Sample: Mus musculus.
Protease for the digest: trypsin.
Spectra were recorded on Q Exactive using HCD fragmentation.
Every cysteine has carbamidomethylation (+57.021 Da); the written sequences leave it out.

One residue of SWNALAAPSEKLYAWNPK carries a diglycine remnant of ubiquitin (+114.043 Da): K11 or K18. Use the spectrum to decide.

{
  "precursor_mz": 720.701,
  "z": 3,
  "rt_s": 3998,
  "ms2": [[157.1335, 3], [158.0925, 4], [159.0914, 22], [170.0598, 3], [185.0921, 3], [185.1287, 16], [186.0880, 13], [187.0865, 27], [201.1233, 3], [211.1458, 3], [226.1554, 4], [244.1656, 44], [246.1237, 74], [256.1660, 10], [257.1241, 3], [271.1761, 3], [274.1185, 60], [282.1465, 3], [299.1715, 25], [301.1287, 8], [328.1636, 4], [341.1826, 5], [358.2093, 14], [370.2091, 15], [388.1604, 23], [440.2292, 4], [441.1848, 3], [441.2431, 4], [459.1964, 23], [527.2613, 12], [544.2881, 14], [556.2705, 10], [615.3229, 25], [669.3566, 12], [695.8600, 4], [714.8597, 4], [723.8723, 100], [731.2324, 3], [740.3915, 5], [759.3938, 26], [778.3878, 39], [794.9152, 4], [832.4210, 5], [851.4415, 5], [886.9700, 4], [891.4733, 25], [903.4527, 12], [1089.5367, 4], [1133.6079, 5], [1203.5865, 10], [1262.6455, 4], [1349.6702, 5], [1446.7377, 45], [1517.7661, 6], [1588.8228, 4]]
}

The fragment evidence, y2 at 244.1656, y5 at 615.3229 and y6 at 778.3878, agrees with K11 but not with K18. So it is K11: SWNALAAPSEK[+114.0429]LYAWNPK.

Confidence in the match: 99%
Marked peaks: y2 = 244.17; y3 = 358.21; y4 = 544.29; y5 = 615.32; y6 = 778.39; y7 = 891.47; y8 = 1133.61; y9 = 1262.65; y10 = 1349.67; y11 = 1446.74; y11++ = 723.87; y12 = 1517.77; y12++ = 759.39; y13 = 1588.82; y13++ = 794.92; y14++ = 851.44; y15++ = 886.97; b2 = 274.12; b3 = 388.16; b4 = 459.20; y2-H2O = 226.16; y3-NH3 = 341.18; y4-NH3 = 527.26; y11-H2O++ = 714.86; b4-H2O = 441.18; a2 = 246.12; int AL-CO = 157.13; int NA-CO = 158.09; int PS = 185.09; int AL = 185.13; int NA = 186.09; int ALA = 256.17; int NAL = 299.17; int WN = 301.13; int NALA = 370.21; int PSEK[+114.0429] = 556.27; int PSEK[+114.0429]L = 669.36; int PSEK[+114.0429]LY = 832.42; immonium W = 159.09